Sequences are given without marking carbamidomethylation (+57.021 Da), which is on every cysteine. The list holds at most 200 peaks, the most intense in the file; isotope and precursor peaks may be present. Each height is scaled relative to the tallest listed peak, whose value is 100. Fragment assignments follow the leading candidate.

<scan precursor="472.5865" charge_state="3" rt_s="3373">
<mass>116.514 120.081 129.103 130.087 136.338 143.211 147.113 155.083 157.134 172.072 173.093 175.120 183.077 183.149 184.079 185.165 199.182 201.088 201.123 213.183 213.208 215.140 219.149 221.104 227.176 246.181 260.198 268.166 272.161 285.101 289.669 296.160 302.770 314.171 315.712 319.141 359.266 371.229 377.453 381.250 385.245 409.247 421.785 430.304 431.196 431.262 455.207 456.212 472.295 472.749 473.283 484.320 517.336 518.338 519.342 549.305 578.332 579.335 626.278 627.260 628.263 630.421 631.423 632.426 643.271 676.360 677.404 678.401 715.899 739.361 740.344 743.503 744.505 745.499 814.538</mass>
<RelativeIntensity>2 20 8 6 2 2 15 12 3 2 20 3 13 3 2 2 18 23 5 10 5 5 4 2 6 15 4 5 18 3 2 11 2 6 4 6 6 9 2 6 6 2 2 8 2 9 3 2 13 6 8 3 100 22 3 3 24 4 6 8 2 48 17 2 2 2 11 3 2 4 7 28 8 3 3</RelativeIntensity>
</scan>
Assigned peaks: y1 (147.113) | y2 (260.198) | y4 (431.262) | y5 (578.332) | y5^2 (289.669) | y6 (677.404) | b2 (285.101) | b4 (455.207) | b6 (626.278) | b7 (739.361) | y1-18 (129.103) | y1-17 (130.087) | b2-64 (221.104) | imm F (120.081) | y5 13C (579.335)
Interpretation: M(+15.99)HGINGLVFGNLK (very strong, 99%)
Modified residues: oxidation on M1; Elemental formula: C63H102N18O17S; Theoretical neutral mass: 1414.7391 Da; Mass error: -1.0 ppm; Share of listed intensity explained: 18%; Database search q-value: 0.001; Protein match: ferroxidase (cp, Q7ZU12); Location: 972-984; Protein's organism: Danio rerio; Neutral mass: 1414.738 Da; Order not fixed by the main ion series: M1-H2, G3-I4, N5-G6, G10-N11
Probable second peptide in the scan: EALISALVK, 2+, precursor 472.29. Ions: b2 (201.088) | y2 (246.181) | b3 (314.171) | y3 (359.266) | y4 (430.304) | y5 (517.336) | y6 (630.421) | y7 (743.503) | y8 (814.538)

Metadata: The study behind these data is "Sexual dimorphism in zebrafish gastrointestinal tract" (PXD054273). Sample species: Danio rerio. The digestion used trypsin. The instrument in this experiment was Q Exactive HF; ions were fragmented by HCD.